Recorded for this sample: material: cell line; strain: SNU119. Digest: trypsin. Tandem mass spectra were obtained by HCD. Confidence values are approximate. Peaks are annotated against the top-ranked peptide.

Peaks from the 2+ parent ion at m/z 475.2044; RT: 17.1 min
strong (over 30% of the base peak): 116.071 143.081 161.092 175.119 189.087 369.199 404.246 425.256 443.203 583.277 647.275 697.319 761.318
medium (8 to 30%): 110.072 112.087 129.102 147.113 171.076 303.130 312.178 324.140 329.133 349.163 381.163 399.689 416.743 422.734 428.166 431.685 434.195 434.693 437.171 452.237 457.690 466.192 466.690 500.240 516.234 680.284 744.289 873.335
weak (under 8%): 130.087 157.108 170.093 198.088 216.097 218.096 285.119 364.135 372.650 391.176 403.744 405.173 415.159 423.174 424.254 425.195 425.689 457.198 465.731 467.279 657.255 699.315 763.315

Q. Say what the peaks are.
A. [(175.12, "y1 +R"), (312.18, "y2 +H"), (369.20, "y3 +G"), (516.23, "y4 +M[Oxidation]"), (647.28, "y5 +M"), (324.14, "y5^2"), (761.32, "y6 +N"), (381.16, "y6^2"), (431.69, "y7^2 +T"), (189.09, "b2 +ST"), (303.13, "b3 +N"), (157.11, "y1-H2O"), (452.24, "y4-CH4SO"), (583.28, "y5-CH4SO"), (697.32, "y6-CH4SO"), (744.29, "y6-NH3"), (349.16, "y6-CH4SO^2"), (372.65, "y6-NH3^2"), (399.69, "y7-CH4SO^2"), (423.17, "y7-NH3^2"), (171.08, "b2-H2O"), (285.12, "b3-H2O"), (161.09, "a2"), (443.20, "prec-CH4SO^2"), (466.19, "prec-H2O^2"), (466.69, "prec-NH3^2"), (198.09, "int TN-H2O"), (216.10, "int TN"), (110.07, "immonium H"), (112.09, "immonium R-NH3")]

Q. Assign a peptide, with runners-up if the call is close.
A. STNMM[Oxidation]GHR
How sure: good
Other candidates: STNM[Oxidation]MGHR - speculative